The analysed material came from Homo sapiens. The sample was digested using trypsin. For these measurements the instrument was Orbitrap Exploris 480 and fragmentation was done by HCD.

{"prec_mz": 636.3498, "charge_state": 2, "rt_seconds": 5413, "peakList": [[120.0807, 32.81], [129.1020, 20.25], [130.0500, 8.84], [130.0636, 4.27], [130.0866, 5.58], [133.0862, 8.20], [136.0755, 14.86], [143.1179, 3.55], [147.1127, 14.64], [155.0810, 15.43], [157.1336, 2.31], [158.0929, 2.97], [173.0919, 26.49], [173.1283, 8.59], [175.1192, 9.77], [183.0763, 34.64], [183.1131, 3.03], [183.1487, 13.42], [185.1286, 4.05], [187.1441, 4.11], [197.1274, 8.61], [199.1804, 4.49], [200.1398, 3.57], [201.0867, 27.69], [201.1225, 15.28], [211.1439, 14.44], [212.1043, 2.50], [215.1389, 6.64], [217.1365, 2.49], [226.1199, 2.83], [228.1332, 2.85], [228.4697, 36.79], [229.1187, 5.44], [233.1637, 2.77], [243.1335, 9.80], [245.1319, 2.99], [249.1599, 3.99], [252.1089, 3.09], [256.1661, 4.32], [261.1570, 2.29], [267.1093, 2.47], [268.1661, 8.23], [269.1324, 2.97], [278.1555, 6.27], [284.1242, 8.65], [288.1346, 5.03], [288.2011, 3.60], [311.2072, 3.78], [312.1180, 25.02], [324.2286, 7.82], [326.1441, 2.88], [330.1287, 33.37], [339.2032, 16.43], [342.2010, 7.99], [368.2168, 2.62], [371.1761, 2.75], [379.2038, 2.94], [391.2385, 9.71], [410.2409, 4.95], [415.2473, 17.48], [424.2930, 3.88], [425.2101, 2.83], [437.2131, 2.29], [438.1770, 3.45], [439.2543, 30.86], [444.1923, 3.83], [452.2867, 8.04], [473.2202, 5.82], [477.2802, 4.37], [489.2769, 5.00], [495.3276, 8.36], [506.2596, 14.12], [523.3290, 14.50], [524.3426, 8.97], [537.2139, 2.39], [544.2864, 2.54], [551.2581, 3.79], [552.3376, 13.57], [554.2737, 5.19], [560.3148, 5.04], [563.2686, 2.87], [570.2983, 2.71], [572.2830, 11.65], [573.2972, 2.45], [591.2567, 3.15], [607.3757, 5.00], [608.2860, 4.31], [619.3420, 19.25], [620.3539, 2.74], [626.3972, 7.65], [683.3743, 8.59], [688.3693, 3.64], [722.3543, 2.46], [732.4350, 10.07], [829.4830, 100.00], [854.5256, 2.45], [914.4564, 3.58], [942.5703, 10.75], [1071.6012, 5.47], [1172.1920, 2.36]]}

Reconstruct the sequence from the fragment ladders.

The precursor is at m/z 636.3498, its charge is 2+, and its neutral mass is 1270.685 Da.

y ions in order from the C-terminus, measured from water plus a proton (19.018):
y1 147.1127: +128.0949 = K
y2 278.1555: +131.0428 = M
y3 391.2385: +113.0830 = L/I
y4 506.2596: +115.0211 = D
y5 619.3420: +113.0824 = L/I
y6 732.4350: +113.0930 = L/I
y7 829.4830: +97.0480 = P
y8 942.5703: +113.0873 = L/I
y9 1071.6012: +129.0309 = E
What remains between the final y ion and the whole peptide (MH+)? 200.09 = possibly A + E (order not shown)

b ions, from the N-terminus, starting at a proton (1.007):
b2 201.0867: +200.0794 = possibly A + E, or C + P (order not shown)
b3 330.1287: +129.0420 = E

Result: [gap 200.0794]ELPLLDLMK, incomplete where a mass is shown. Any L could be I.

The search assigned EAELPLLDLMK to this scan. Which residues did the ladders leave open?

200.0794 Da is EA, whose residues add up to 200.080.
Calculated mass 1270.684 Da; observed 1270.685 Da.

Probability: 0.99
Labelled peaks:
129.1020: y1-H2O
130.0866: y1-NH3
147.1127: y1
173.0919: a2
183.0763: b2-H2O
201.0867: b2
278.1555: y2
312.1180: b3-H2O
324.2286: int LPL
330.1287: b3
342.2010: int LLD
391.2385: y3
415.2473: y7++
425.2101: b4-H2O
439.2543: int PLLD
506.2596: y4
552.3376: int PLLDL
619.3420: y5
683.3743: int PLLDLM
732.4350: y6
829.4830: y7
942.5703: y8
1071.6012: y9